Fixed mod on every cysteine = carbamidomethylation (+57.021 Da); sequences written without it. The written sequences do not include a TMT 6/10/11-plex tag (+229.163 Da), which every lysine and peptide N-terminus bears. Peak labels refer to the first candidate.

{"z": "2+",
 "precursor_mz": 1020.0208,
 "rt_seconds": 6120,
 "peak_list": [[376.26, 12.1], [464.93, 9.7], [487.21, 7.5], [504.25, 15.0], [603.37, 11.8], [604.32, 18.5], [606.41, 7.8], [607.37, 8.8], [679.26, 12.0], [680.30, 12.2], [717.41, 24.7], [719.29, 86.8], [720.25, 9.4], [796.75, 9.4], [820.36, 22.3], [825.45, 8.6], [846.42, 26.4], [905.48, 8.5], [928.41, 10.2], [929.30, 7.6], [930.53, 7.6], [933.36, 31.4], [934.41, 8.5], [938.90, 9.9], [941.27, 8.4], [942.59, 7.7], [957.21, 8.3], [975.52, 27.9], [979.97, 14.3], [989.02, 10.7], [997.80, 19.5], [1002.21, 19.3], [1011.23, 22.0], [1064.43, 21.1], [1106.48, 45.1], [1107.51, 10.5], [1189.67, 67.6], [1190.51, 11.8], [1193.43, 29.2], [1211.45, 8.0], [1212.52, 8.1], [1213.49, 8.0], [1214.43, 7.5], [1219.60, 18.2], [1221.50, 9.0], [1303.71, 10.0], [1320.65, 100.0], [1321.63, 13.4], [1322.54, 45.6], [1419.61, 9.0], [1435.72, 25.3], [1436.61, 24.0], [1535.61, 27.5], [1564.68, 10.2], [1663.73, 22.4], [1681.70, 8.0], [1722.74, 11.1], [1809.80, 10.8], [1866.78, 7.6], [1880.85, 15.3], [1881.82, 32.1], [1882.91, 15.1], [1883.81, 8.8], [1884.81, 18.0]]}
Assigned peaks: 376.26 -> y1, 487.21 -> y2-17, 504.25 -> y2, 603.37 -> y3, 604.32 -> b4, 717.41 -> y4, 719.29 -> b5, 720.25 -> b5 isotope, 820.36 -> b6, 846.42 -> y5, 933.36 -> b7, 934.41 -> b7 isotope, 975.52 -> y6, 1011.23 -> precursor-18^2, 1064.43 -> b8, 1106.48 -> y7, 1107.51 -> y7 isotope, 1193.43 -> b9, 1219.60 -> y8, 1303.71 -> y9-17, 1320.65 -> y9, 1321.63 -> y9 isotope, 1322.54 -> b10, 1419.61 -> b11-17, 1435.72 -> y10, 1436.61 -> b11, 1535.61 -> b12, 1564.68 -> y11, 1663.73 -> b13, 1722.74 -> y13
ID: SGTEDTLMEENVQK
Conf.: firm, 99%
Modified residues: only the fixed ones
Elemental formula: C79[13C]8H145N19[15N]2O32S
Monoisotopic mass: 2038.0294 Da
Intensity explained: 63%
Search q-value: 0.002
Protein match: Secretagogin (Scgn, Q91WD9)
Neutral mass: 2038.027 Da
Residues the ladder does not order: G2-T3

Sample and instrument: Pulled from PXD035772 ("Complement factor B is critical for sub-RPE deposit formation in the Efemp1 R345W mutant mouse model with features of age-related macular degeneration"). The sample was sourced from Mus musculus. The digestion used trypsin. Instrument and fragmentation method: Orbitrap Fusion Lumos, CID. Expect fragment mass errors of up to 0.5 m/z.